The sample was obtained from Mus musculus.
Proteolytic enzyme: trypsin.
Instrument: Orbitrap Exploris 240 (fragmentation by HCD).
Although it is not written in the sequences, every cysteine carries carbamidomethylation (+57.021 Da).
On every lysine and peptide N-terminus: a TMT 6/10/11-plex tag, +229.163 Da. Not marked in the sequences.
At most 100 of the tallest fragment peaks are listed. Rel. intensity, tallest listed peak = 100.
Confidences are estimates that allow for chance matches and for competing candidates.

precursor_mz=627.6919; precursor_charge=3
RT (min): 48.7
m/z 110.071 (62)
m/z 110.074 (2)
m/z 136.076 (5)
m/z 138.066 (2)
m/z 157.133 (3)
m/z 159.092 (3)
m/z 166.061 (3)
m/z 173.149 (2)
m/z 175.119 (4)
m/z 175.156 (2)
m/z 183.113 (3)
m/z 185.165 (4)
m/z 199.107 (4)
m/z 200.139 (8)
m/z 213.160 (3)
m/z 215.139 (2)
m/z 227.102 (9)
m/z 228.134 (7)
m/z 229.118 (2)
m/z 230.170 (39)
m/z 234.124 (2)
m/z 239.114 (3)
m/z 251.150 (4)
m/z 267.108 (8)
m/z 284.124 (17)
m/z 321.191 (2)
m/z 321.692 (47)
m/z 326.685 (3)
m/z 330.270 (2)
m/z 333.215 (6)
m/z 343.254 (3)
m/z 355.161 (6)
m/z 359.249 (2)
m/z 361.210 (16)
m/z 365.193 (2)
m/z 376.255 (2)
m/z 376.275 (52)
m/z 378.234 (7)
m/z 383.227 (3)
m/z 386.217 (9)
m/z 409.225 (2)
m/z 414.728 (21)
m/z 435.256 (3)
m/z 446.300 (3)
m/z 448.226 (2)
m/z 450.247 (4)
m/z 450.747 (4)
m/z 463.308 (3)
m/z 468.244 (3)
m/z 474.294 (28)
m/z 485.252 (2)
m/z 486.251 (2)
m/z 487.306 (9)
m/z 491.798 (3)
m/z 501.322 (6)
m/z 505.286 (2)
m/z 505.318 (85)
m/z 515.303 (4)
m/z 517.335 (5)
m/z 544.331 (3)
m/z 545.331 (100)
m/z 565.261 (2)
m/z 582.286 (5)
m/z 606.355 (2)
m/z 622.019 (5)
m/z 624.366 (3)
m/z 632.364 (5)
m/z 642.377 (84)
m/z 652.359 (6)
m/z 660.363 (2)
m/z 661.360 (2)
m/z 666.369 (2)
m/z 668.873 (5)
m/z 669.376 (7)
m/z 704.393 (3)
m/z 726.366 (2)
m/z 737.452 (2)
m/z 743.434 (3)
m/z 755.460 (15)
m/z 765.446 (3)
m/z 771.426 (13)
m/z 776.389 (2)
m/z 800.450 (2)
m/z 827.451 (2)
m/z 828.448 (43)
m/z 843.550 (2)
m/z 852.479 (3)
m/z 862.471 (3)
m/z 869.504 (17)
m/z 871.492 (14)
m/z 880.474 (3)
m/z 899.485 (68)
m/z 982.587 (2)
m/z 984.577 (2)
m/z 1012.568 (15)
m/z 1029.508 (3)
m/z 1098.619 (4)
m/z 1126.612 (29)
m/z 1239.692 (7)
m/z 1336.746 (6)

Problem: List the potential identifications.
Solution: MLAPEGALNIHEK - 0.99

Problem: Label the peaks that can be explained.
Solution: y1 at 376.28; y2 at 505.32; y3++ at 321.69; y4 at 755.46; y4++ at 378.23; y5 at 869.50; y5++ at 435.26; y6 at 982.59; y6++ at 491.80; y10 at 1336.75; y10++ at 668.87; y11++ at 704.39; b1 at 361.21; b2 at 474.29; b3 at 545.33; b5 at 771.43; b6 at 828.45; b7 at 899.49; b8 at 1012.57; b9 at 1126.61; b10 at 1239.69; y1-NH3 at 359.25; y2-H2O at 487.31; y3-H2O at 624.37; y4-H2O at 737.45; y5-NH3 at 852.48; y10-NH3++ at 660.36; a1 at 333.22; a2 at 446.30; a3 at 517.34; a5 at 743.43; a6 at 800.45; a7 at 871.49; a8 at 984.58; a9 at 1098.62; precursor-NH3+++ at 622.02; int(PE-CO) at 199.11; int(LN-CO) at 200.14; int(PE) at 227.10; int(LN) at 228.13; int(HE-CO) at 239.11; int(IH) at 251.15; int(HE) at 267.11; int(PEG) at 284.12; int(APEG) at 355.16; int(NIH) at 365.19; int(PEGAL) at 468.24; int(PEGALN) at 582.29; Imm-H at 110.07; whole tag at 230.17; y10++ isotope at 669.38

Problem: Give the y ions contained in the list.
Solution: y1, y2, y3, y4, y5, y6, y10 and y11.